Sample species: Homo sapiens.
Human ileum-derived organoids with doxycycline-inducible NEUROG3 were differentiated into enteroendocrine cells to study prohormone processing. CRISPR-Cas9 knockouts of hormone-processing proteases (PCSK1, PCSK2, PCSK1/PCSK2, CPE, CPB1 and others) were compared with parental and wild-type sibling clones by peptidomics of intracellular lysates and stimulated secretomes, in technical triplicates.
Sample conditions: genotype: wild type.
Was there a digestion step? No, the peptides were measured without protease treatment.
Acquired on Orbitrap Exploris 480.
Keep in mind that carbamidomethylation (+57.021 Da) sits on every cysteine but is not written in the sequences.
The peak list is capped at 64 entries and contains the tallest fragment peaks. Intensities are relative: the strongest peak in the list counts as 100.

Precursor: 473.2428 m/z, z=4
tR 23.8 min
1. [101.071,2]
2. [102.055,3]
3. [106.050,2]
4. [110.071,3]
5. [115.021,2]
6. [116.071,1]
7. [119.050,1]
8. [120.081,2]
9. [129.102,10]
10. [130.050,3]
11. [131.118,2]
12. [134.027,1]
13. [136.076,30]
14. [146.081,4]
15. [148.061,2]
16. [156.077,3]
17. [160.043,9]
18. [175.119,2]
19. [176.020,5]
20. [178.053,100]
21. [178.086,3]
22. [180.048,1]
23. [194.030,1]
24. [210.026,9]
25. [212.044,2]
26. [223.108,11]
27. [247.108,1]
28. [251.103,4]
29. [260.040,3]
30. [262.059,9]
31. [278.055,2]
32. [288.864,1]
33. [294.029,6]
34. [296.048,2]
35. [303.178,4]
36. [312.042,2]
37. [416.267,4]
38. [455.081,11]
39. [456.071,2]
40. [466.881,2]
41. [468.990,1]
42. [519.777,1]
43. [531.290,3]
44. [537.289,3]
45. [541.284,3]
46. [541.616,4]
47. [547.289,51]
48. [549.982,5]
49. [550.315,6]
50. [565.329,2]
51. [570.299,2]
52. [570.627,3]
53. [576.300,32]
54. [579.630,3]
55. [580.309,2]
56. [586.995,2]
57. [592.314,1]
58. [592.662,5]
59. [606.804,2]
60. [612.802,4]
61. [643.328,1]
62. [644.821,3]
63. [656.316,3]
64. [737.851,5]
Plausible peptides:
- YSPRTPDRVSEADIQR (very high)
Mods: none | Matched intensity: 38% | Cleavages seen: 9 of 15 | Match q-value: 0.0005 | Source protein: Neuroendocrine protein 7B2 (SCG5, P05408) | Residues: 27-42 | Species: Homo sapiens | Order not fixed by the main ion series: P3-T5, P6-D7, R8-E11
Fragment annotation: 101.071 Q immonium, 102.055 E immonium, 136.076 Y immonium, 175.119 y1, 223.108 a2, 251.103 b2, 303.178 y2, 416.267 y3, 468.990 prec-NH3 4+, 531.290 y4, 537.289 y9 2+, 547.289 y14 3+, 576.300 y15 3+, 643.328 y11 2+, 644.821 b11 2+, 737.851 b13 2+